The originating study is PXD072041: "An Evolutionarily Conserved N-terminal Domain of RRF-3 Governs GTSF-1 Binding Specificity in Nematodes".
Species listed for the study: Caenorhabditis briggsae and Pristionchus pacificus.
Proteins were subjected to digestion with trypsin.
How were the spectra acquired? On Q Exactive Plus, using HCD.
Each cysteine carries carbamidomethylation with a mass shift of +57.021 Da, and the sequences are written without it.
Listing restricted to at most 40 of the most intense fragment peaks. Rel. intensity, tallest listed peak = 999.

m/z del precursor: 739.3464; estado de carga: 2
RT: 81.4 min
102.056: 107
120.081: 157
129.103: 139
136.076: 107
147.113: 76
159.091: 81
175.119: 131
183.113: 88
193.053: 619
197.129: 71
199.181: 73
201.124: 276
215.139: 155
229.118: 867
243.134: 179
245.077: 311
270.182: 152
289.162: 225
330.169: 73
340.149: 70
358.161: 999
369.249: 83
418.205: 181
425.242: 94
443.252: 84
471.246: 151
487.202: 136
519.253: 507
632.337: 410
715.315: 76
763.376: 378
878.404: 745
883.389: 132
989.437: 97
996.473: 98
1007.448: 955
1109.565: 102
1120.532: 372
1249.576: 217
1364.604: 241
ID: IDELEDMLTENR
ID confidence: 99%
Next best: none found
Mods: none
Formula: C60H100N16O25S
Precursor mass error: +1.1 ppm
Matched intensity: 80%
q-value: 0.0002
Measured neutral mass: 1476.678 Da
Explained peaks:
102.056: 107 (Imm-E)
120.081: 157 (n/a)
129.103: 139 (n/a)
136.076: 107 (n/a)
147.113: 76 (n/a)
159.091: 81 (n/a)
175.119: 131 (y1)
183.113: 88 (n/a)
193.053: 619 (n/a)
197.129: 71 (internal LT-H2O)
199.181: 73 (n/a)
201.124: 276 (a2)
215.139: 155 (internal LT)
229.118: 867 (b2)
243.134: 179 (internal EL)
245.077: 311 (internal DE)
270.182: 152 (n/a)
289.162: 225 (y2)
330.169: 73 (a3)
340.149: 70 (b3-H2O)
358.161: 999 (b3)
369.249: 83 (n/a)
418.205: 181 (y3)
425.242: 94 (n/a)
443.252: 84 (a4)
471.246: 151 (b4)
487.202: 136 (internal DELE)
519.253: 507 (y4)
632.337: 410 (y5)
715.315: 76 (b6)
763.376: 378 (y6)
878.404: 745 (y7)
883.389: 132 (n/a)
989.437: 97 (y8-H2O)
996.473: 98 (n/a)
1007.448: 955 (y8)
1109.565: 102 (n/a)
1120.532: 372 (y9)
1249.576: 217 (y10)
1364.604: 241 (y11)